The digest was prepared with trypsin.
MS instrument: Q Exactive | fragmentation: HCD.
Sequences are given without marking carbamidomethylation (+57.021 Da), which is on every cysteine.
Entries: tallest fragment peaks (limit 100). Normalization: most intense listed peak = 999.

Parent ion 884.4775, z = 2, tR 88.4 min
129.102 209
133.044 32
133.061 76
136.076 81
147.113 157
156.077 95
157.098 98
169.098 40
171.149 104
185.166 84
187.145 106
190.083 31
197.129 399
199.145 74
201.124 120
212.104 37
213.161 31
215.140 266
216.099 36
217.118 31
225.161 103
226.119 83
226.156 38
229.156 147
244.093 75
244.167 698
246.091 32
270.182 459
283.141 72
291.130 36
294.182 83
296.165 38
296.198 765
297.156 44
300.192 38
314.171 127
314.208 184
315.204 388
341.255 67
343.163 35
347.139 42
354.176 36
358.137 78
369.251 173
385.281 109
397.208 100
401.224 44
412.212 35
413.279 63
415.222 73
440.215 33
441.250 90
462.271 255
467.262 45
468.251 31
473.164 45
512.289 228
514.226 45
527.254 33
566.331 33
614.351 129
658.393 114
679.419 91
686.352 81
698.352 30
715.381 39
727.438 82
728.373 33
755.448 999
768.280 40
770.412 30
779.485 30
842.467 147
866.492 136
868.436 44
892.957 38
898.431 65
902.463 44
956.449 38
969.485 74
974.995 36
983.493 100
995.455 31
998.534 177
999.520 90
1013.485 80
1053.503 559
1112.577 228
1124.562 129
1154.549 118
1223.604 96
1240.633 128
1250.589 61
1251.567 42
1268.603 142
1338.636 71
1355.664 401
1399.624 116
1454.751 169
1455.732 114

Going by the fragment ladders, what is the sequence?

The uncharged mass of the precursor at m/z 884.4775 (2+) is 1766.940 Da.

Reading from the C-terminal end, the y series starts at water plus a proton (19.018):
y1 147.113: +128.095 = K
y2 244.167: +97.054 = P
y3 315.204: +71.037 = A
y4 462.271: +147.067 = F
y6 658.393: +196.122 = perhaps P + V (order unknown)
y7 755.448: +97.055 = P
y9 998.534: +243.086 = perhaps D + Q, or E + N, or G + W (order unknown)
y10 1112.577: +114.043 = N
y11 1240.633: +128.056 = Q
y12 1355.664: +115.031 = D
Last y ion to MH+: 412.28 = a gap that this step does not resolve

The b-ion series, read from the N-terminus, with a start of 1.007 (one proton):
b2 215.140: +214.133 = perhaps L/I + T (order unknown)
b3 314.208: +99.068 = V
b4 413.279: +99.071 = V
b 770.412: +357.133 = a gap that this step does not resolve
b 1013.485: +243.073 = perhaps D + Q, or E + N (order unknown)

Together the steps give [214.133 Da]VVDQN[243.073 Da]P[196.122 Da]FAPK, with each open stretch written as its mass.

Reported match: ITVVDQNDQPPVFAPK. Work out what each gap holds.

- IT: calculated 214.132, observed 214.133
- DQ: calculated 243.086, observed 243.073
- PV: calculated 196.121, observed 196.122
Peptide mass: 1766.920 Da (calculated).

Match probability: 99%
Fragment assignments:
y1-H2O 129.102
y1 147.113
int. AP 169.098
int. VV-CO 171.149
a2 187.145
b2-H2O 197.129
int. VV 199.145
int. TV 201.124
b2 215.140
int. DQ-CO 216.099
int. QP 226.119
y2-H2O 226.156
int. DQ 244.093
y2 244.167
int. PPV 294.182
b3-H2O 296.198
int. TVV 300.192
int. VVD 314.171
b3 314.208
y3 315.204
int. VDQ 343.163
int. DQN 358.137
a4 385.281
b4 413.279
int. TVVD 415.222
int. PPVF 441.250
y4 462.271
int. DQND 473.164
int. PPVFA 512.289
y6 658.393
y7 755.448
b7 770.412
y9 998.534
b9 1013.485
y10 1112.577
y11-NH3 1223.604
y11 1240.633
y12-NH3 1338.636
y12 1355.664